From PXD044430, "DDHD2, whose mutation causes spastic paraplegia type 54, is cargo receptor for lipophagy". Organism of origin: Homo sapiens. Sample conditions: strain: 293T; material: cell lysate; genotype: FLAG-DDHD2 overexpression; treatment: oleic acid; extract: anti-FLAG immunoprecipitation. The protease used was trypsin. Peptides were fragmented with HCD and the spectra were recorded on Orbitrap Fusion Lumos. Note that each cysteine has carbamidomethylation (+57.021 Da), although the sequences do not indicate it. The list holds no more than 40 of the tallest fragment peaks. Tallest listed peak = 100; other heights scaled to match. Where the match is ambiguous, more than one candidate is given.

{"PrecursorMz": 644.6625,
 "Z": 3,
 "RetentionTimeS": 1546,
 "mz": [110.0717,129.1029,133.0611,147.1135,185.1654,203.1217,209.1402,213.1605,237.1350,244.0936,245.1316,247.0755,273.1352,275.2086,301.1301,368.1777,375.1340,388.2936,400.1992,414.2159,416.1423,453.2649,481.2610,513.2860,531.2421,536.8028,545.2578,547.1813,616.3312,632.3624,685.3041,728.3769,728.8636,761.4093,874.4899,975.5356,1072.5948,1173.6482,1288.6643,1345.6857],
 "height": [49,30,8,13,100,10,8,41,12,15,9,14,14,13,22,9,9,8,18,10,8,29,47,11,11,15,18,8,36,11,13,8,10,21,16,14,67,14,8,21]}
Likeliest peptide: IVMDQGDTPTLEEDLKK [99%]
Modifications: none
Formula: C82H138N20O31S
Theoretical neutral mass: 1930.9558 Da
Matched intensity: 59%
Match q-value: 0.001
From protein: Triacylglycerol hydrolase DDHD2 (DDHD2, O94830)
Measured neutral mass: 1930.966 Da
Fragment annotation: 185.1654 [a2], 1072.5948 [y9], 213.1605 [b2], 129.1029 [y1-18], 761.4093 [y6], 1345.6857 [y12], 874.4899 [y7], 244.0936 [internal DQ], 536.8028 [y9^2], 975.5356 [y8], 247.0755 [internal MD], 1173.6482 [y10], 275.2086 [y2], 147.1135 [y1], 685.3041 [internal PTLEED], 632.3624 [y5], 728.8636 [y13-17^2], 375.1340 [internal MDQ], 1288.6643 [y11], 416.1423 [internal DQGD], 728.3769 [y13-18^2], 388.2936 [y3]